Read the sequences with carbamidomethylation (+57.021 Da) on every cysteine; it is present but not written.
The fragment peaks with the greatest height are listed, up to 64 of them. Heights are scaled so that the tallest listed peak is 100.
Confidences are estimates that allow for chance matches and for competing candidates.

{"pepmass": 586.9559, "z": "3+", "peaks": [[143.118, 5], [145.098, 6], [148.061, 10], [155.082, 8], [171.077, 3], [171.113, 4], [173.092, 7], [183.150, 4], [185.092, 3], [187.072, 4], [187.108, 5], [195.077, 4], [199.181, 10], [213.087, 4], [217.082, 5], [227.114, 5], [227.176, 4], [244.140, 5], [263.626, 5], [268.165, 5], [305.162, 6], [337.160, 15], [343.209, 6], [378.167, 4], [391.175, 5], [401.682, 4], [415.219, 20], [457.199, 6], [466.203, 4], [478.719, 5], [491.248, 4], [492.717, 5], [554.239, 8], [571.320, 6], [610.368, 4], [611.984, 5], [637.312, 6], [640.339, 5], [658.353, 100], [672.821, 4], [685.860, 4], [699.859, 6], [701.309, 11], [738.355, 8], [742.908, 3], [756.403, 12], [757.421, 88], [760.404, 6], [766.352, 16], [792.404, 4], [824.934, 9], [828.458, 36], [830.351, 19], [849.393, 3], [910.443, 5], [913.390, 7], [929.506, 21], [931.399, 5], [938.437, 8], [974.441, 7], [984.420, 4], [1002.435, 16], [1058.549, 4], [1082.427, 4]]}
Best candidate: SM[Oxidation]RYFETAVSRPGLE
P(correct): 98%
Elemental formula: C76H119N21O25S
Precursor error: +3.0 ppm
Matched intensity: 76%
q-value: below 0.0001
Observed mass: 1757.846 Da
Assigned peaks: {"148.061": "y_1", "415.219": "y_4", "571.320": "y_5", "658.353": "y_6", "757.421": "y_7", "828.458": "y_8", "929.506": "y_9", "1058.549": "y_10", "391.175": "b_3", "554.239": "b_4", "701.309": "b_5", "830.351": "b_6", "931.399": "b_7", "466.203": "b_7^2", "1002.435": "b_8", "672.821": "b_11^2", "640.339": "y_6-H2O", "171.077": "b_2-CH4SO", "637.312": "b_5-CH4SO", "766.352": "b_6-CH4SO", "913.390": "b_7-H2O", "457.199": "b_7-H2O^2", "938.437": "b_8-CH4SO", "984.420": "b_8-H2O", "492.717": "b_8-H2O^2", "974.441": "a_8", "143.118": "int(AV-CO)", "145.098": "int(TA-CO)", "155.082": "int(PG)", "171.113": "int(AV)", "173.092": "int(TA)", "187.108": "int(VS)", "244.140": "int(SR)", "268.165": "int(PGL)", "343.209": "int(VSR)", "378.167": "int(FET)"}

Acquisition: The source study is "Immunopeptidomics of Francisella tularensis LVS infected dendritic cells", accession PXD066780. The study identifies MHC class II peptides from Francisella tularensis presented by mouse bone marrow-derived dendritic cells infected with the LVS strain or its dsbA deletion mutant, with lipopolysaccharide-stimulated uninfected cells as controls. It also compares the proteomes of in vitro cultured LVS and LVS dsbA mutant bacteria by label-free quantitation. Digestion: none; peptides measured without protease treatment. Instrument: Q Exactive.